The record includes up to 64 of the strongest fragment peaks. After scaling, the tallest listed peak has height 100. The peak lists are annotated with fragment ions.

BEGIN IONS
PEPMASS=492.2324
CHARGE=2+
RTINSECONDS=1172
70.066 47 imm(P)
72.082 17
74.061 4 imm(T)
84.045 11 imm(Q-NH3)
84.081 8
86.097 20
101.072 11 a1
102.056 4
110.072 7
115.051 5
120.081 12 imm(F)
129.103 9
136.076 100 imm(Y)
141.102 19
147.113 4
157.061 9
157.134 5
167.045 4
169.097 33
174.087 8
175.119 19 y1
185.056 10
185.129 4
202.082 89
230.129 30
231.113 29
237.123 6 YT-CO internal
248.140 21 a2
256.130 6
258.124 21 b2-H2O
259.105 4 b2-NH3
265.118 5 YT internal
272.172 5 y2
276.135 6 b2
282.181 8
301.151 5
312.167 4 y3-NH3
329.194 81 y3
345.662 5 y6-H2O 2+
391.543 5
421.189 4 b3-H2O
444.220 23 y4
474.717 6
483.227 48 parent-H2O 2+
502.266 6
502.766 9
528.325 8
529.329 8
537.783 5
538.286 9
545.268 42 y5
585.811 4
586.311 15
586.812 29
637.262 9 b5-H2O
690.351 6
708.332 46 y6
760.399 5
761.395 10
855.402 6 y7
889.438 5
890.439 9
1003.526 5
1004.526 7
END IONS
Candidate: QFYTDGPR, 99%
Modified residues: none
Theoretical neutral mass: 982.4508 Da
Error: -0.6 ppm
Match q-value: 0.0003
Species: Photorhabdus laumondii
Measured neutral mass: 982.450 Da
Stretches of unproven order: none

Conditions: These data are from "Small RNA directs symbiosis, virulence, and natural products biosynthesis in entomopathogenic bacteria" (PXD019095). This one is from Photorhabdus laumondii. Protein digestion was performed with trypsin. Run on Q Exactive.